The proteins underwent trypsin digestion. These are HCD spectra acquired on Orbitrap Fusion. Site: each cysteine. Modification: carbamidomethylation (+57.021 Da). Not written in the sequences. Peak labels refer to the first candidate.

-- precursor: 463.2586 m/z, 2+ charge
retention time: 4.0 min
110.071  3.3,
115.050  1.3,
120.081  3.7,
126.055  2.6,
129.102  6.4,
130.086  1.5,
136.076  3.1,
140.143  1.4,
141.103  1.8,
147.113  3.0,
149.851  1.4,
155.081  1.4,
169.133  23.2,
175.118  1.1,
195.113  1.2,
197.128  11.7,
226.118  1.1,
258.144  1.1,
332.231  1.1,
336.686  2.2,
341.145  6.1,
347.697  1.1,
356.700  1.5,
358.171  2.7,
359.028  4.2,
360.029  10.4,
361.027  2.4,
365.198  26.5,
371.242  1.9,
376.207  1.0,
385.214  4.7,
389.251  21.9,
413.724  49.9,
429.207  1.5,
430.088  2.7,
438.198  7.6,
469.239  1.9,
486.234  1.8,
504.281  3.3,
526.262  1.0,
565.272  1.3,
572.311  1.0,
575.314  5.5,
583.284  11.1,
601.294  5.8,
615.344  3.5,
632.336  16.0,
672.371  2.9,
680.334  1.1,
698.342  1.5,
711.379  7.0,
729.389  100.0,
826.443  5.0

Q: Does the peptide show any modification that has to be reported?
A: Yes, report a diglycine remnant of ubiquitin on K4.

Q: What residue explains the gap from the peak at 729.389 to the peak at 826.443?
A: The two peaks differ by 97.054; this matches proline (P), residue mass 97.053.

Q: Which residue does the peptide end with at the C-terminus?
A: Lysine (K)

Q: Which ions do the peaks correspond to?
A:
| m/z | ion |
|---|---|
| 729.39 | y5+ |
| 413.72 | y6++ |
| 365.20 | y5++ |
| 169.13 | a2+ |
| 197.13 | b2+ |
| 583.28 | int(PNK(+114.04)E) |
| 711.38 | y5-H2O+ |
| 129.10 | y1-H2O+ |
| 826.44 | y6+ |
| 615.34 | y4+ |
| 147.11 | y1+ |
| 469.24 | int(K(+114.04)EP) |
| 486.23 | int(NK(+114.04)E) |
| 130.09 | y1-NH3+ |
| 680.33 | int(PNK(+114.04)EP) |

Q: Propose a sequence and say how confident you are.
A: VPNK(+114.04)EPK
Conf.: probable

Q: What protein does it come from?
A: Methylcytosine dioxygenase TET1 (Tet1, Q3URK3), residues 845 to 851.

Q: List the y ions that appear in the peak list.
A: y1, y4, y5 and y6.